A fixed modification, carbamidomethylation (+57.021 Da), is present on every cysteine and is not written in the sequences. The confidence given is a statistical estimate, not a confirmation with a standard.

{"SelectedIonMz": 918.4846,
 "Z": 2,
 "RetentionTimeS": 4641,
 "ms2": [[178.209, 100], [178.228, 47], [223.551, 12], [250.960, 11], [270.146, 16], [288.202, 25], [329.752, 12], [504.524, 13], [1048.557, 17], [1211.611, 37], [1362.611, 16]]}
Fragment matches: {"y2": 288.202, "y8": 1048.557, "y9": 1211.611, "b3": 270.146}
Possible sequences:
1) TPALK[GG]YQQLFEDIR [good]
Elemental formula: C83H130N22O25
Calculated mass: 1834.9577 Da
Intensity explained: 31%
Species: Homo sapiens
Neutral mass: 1834.955 Da

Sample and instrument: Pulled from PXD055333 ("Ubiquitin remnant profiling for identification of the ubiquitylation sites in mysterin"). This sample is of Homo sapiens origin. Experimental condition: strain: HEK293T; material: cells; genotype: mysterin RING finger mutant (H4014N) overexpression; extract: K-ε-GG ubiquitin remnant peptide enrichment. Enzyme used for proteolysis: trypsin. Instrument used: Orbitrap Fusion Lumos. Fragmentation used: HCD.